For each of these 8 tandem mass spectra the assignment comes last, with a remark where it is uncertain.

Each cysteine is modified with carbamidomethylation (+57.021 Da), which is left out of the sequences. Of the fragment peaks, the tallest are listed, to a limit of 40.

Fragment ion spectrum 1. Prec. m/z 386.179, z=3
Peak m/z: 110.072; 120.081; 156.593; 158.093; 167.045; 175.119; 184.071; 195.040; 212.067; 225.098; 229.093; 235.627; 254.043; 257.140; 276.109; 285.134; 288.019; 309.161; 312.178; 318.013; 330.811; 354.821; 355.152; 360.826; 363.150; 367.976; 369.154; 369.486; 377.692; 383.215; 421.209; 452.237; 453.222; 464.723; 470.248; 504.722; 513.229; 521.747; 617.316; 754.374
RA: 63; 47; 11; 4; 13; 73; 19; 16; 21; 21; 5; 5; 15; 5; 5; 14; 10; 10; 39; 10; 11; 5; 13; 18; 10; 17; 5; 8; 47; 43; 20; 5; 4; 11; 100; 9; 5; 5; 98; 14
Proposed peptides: {"NNSSHFSAHR": "99%"}
Chemical formula: C47H69N19O16
Calculated mass: 1155.5170 Da
Order taken from the database: none
Ions assigned: y4 at 470.248, y5 at 617.316, y1 at 175.119, H immonium at 110.072, y6 2+ at 377.692, F immonium at 120.081, y3 at 383.215, y2 at 312.178, int. SH at 225.098, b2-NH3 at 212.067, y7 2+ at 421.209, int. HF at 285.134, y6 at 754.374, y8 2+ at 464.723, y2 2+ at 156.593, y5 2+ at 309.161, y9-NH3 2+ at 513.229, y9 2+ at 521.747, int. HF-CO at 257.140, y4-H2O at 452.237, b2 at 229.093, y4 2+ at 235.627, y4-NH3 at 453.222, y1-NH3 at 158.093

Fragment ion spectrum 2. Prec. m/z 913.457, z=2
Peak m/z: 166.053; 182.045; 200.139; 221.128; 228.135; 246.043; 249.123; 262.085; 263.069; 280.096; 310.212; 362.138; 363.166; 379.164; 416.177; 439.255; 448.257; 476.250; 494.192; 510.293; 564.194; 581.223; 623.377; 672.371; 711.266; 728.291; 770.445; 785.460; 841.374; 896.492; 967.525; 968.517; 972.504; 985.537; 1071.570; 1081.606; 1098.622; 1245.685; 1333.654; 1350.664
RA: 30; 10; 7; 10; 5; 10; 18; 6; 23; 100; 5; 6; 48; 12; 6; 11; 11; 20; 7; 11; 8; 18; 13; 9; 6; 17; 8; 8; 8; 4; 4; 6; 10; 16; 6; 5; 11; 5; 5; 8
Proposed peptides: {"TFNLPVLEALFSDVNM[Oxidation]": "99%"}
Chemical formula: C83H128N18O26S
Calculated mass: 1824.8968 Da
Species: Homo sapiens
Order taken from the database: T1-F2, P5-V6, E8-A9
Ions assigned: y2 at 280.096, b3 at 363.166, y1 at 166.053, y2-NH3 at 263.069, b4 at 476.250, y5 at 581.223, b2 at 249.123, y6 at 728.291, b9 at 985.537, int. PVLEAL at 623.377, y3 at 379.164, b10 at 1098.622, a4 at 448.257, int. PVLE at 439.255, int. PVLEA at 510.293, a2 at 221.128, b6 at 672.371, y12 at 1350.664, y7 at 841.374, y5-NH3 at 564.194, b7 at 785.460, int. NL-CO at 200.139, y4 at 494.192, y2-H2O at 262.085, b9-NH3 at 968.517, y6-NH3 at 711.266, y3-NH3 at 362.138, int. SDVN at 416.177, int. NL at 228.135, b11 at 1245.685, int. LPV at 310.212, b8-H2O at 896.492, b9-H2O at 967.525

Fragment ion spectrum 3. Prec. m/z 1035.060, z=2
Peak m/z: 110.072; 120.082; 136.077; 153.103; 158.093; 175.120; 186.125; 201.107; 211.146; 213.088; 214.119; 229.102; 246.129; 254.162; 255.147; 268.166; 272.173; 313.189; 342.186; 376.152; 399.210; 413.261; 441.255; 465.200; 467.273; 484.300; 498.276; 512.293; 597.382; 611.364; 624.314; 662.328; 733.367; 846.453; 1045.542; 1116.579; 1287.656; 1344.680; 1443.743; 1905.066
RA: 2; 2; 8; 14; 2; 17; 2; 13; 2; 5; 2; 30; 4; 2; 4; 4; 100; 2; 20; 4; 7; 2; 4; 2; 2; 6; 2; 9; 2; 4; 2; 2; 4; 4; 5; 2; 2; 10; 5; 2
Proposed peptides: {"[Acetyl]-SAIAKIVGGNAAQLAQFDPR": "90%"}
Chemical formula: C91H149N27O28
Calculated mass: 2068.1065 Da
Species: Homo sapiens
Order taken from the database: S1-I6, G9-N10, A12-Q13, Q16-D18
Ions assigned: y2 at 272.173, y1 at 175.120, y13 at 1344.680, int. DP at 213.088, y9 at 1045.542, y14 at 1443.743, y6 at 733.367, y2-NH3 at 255.147, y7 at 846.453, y2-H2O at 254.162, y5 at 662.328, y1-NH3 at 158.093, y12 at 1287.656, int. AQL at 313.189, int. VGG at 214.119, y10 at 1116.579, F immonium at 120.082

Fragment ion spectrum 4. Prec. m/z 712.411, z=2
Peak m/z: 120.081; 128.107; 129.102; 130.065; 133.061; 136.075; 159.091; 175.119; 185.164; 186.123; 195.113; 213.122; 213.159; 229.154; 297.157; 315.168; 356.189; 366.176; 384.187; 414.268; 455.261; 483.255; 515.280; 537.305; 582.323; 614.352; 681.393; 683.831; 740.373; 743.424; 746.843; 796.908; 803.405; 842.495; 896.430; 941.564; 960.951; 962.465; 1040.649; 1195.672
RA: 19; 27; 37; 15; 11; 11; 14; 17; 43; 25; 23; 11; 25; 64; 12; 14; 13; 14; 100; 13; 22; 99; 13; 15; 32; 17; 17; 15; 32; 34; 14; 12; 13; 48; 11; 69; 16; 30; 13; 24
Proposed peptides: {"[Acetyl]-LGGNVVVSLEGKPL": "99%"}
Chemical formula: C64H110N16O20
Calculated mass: 1422.8082 Da
Species: Homo sapiens
Order taken from the database: L1-G2, G3-N4, S8-E10, G11-K12, P13-L14
Ions assigned: b4 at 384.187, b5 at 483.255, y9 at 941.564, y2 at 229.154, y8 at 842.495, y7 at 743.424, b6 at 582.323, a1 at 128.107, int. GK at 186.123, b12 at 1195.672, b2-H2O at 195.113, a5 at 455.261, b7 at 681.393, int. EGK at 315.168, b4-H2O at 366.176, a4 at 356.189, y4 at 414.268, int. EGK-H2O at 297.157, b2 at 213.122

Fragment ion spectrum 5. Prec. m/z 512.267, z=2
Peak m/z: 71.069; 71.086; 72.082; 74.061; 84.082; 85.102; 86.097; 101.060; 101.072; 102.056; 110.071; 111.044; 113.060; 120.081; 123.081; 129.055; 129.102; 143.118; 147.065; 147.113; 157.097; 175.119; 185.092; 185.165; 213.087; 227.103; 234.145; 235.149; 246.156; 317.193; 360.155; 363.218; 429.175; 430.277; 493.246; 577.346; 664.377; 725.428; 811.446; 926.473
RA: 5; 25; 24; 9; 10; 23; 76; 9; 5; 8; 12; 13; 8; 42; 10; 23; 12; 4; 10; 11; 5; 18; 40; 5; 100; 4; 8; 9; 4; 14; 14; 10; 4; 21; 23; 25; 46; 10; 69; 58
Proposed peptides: {"PDFSFLAAR": "99%"}
Chemical formula: C48H70N12O13
Calculated mass: 1022.5185 Da
Species: Homo sapiens
Order taken from the database: none
Ions assigned: b2 at 213.087, L/I immonium at 86.097, y7 at 811.446, y8 at 926.473, y6 at 664.377, F immonium at 120.081, a2 at 185.092, y5 at 577.346, y4 at 430.277, y1 at 175.119, b3 at 360.155, y3 at 317.193, b4-H2O at 429.175, y2 at 246.156

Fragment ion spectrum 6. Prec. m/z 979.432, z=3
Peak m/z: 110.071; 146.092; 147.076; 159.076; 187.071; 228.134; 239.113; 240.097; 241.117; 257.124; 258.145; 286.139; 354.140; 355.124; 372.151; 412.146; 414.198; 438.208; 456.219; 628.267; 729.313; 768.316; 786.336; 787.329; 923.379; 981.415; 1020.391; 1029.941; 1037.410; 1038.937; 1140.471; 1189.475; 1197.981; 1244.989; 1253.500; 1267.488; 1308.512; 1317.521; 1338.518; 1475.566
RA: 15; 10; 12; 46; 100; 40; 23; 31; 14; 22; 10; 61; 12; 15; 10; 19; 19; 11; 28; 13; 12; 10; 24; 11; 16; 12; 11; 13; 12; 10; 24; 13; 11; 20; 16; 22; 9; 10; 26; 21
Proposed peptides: {"DAVQQDGFNSLNTAHATENHGTGN[Deamidated]HTAQ": "90%"}
Chemical formula: C119H178N40O48
Calculated mass: 2935.2717 Da
Species: Homo sapiens
Order taken from the database: D1-A2, Q5-H20, G23-N24, H25-A27
Ions assigned: b2 at 187.071, b3 at 286.139, a2 at 159.076, int. VQ at 228.134, y4 at 456.219, y8 at 786.336, int. HT at 239.113, int. QQ at 257.124, b4 at 414.198, H immonium at 110.071, y6 at 628.267, y20-NH3 2+ at 1029.941, y1 at 147.076, int. N[Deamidated]HT at 354.140, y7 at 729.313, y4-H2O at 438.208, int. QQD at 372.151, a3 at 258.145

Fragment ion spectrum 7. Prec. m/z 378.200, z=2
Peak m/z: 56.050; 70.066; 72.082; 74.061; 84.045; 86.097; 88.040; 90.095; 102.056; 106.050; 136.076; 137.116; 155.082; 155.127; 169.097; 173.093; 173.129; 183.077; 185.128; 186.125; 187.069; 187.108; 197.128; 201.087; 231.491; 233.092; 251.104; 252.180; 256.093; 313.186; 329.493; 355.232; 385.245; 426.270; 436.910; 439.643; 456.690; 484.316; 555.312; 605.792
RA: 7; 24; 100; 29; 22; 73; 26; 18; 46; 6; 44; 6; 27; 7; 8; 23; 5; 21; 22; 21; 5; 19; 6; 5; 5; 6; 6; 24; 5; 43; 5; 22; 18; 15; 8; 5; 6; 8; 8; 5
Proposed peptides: {"TVQ[Deamidated]AAPPA": "60%"}
Ions assigned: V immonium at 72.082, a1 at 74.061, P immonium at 70.066, y2 at 187.108, y2-H2O at 169.097, a2 at 173.129

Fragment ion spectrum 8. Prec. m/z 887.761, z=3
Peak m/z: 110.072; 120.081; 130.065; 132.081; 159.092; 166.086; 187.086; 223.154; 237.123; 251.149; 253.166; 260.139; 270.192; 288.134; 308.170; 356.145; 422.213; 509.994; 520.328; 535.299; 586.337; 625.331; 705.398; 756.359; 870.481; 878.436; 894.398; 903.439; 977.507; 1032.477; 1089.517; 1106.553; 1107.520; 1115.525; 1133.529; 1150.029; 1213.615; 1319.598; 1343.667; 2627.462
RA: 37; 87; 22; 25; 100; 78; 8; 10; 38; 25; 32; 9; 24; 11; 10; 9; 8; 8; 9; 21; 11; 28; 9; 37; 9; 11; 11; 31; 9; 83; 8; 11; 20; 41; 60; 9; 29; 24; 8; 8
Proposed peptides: {"LRPEEMFETWEDDLNGIHIVAF": "99%"}
Chemical formula: C121H177N29O37S
Calculated mass: 2660.2581 Da
Species: Homo sapiens
Order taken from the database: L1-R2, P3-E5, D12-L14, N15-I17, H18-V20
Ions assigned: W immonium at 159.092, F immonium at 120.081, b8 at 1032.477, y1 at 166.086, b9 at 1133.529, b9-H2O at 1115.525, y2 at 237.123, H immonium at 110.072, b6 at 756.359, b2-NH3 at 253.166, b7 at 903.439, y11 at 1213.615, b5 at 625.331, int. IH at 251.149, b10 at 1319.598, b2 at 270.192, y5 at 586.337, int. TW at 288.134, int. IH-CO at 223.154, int. GIH at 308.170, int. PEE at 356.145, y8 at 870.481, int. TW-CO at 260.139, int. NGIH at 422.213

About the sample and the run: Sample: Homo sapiens. Fragmentation = HCD.